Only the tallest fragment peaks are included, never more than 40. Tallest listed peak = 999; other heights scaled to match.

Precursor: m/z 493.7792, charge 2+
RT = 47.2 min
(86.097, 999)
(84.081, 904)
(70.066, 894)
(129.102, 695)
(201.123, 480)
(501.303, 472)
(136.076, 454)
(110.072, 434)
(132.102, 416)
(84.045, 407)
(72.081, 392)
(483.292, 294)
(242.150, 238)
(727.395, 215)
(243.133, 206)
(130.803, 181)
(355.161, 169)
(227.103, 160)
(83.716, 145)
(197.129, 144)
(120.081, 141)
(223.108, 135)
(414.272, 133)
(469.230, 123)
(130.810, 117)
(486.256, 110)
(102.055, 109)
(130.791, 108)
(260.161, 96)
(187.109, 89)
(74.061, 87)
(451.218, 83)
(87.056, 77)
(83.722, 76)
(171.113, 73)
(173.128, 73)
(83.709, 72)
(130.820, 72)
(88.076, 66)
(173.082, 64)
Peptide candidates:
1. KTLASPEQL, probability 99%
PTMs: none
Calculated mass: 985.5444 Da
Precursor error: -0.6 ppm
Intensity explained: 59%
Bond coverage: 4 of 8
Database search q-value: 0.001
Observed mass: 985.544 Da
Residues the ladder does not order: K1-A4, P6-E7
Peaks accounted for: 70.066 (imm. P) | 74.061 (imm. T) | 84.045 (imm. E-18) | 84.081 (imm. K-17) | 86.097 (imm. L/I) | 102.055 (imm. E) | 132.102 (y1) | 227.103 (internal PE) | 242.150 (b5-18(2+)) | 243.133 (y2-17) | 260.161 (y2) | 355.161 (internal PEQ) | 414.272 (b4) | 469.230 (y4-17) | 483.292 (b5-18) | 486.256 (y4) | 501.303 (b5) | 727.395 (b7)

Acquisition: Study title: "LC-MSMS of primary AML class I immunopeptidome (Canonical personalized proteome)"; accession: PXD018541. Taxon: Homo sapiens. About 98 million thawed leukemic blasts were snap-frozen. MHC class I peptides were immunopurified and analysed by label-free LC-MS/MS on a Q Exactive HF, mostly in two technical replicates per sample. Sample conditions: material: leukemic blasts; clinical group: acute myeloid leukemia; extract: MHC class I peptides. Proteolytic digestion was not part of the sample preparation. The experiment used Q Exactive HF as its mass spectrometer.